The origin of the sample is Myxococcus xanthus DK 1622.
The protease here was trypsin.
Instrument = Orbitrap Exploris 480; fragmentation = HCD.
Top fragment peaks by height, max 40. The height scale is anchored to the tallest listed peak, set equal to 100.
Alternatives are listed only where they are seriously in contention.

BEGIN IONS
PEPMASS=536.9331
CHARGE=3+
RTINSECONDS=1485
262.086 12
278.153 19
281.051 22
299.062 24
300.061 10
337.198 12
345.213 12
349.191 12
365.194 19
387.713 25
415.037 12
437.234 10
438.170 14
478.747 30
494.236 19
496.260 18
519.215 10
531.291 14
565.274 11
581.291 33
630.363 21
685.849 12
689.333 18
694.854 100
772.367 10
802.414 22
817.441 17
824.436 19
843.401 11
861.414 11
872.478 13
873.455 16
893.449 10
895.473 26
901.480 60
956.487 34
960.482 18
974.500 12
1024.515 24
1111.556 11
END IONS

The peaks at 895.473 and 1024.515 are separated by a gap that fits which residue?
Gap 129.042: glutamate (E), residue mass 129.043.

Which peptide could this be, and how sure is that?
GYGGLHEAGGTLFAMK
P(correct): 0.99
Close rivals: none found

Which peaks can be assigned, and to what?
278.153: y2, 349.191: y3, 496.260: y4, 824.436: y8, 895.473: y9, 1024.515: y10, 581.291: y11++, 694.854: y14++, 685.849: y14-H2O++, 365.194: int GGLH

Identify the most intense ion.
The signal at m/z 694.854 is annotated y14++: the last 14 residues (GGLHEAGGTLFAMK), charge 2+.

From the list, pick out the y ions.
y2, y3, y4, y8, y9, y10, y11 and y14.

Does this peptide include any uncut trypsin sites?
Zero missed sites.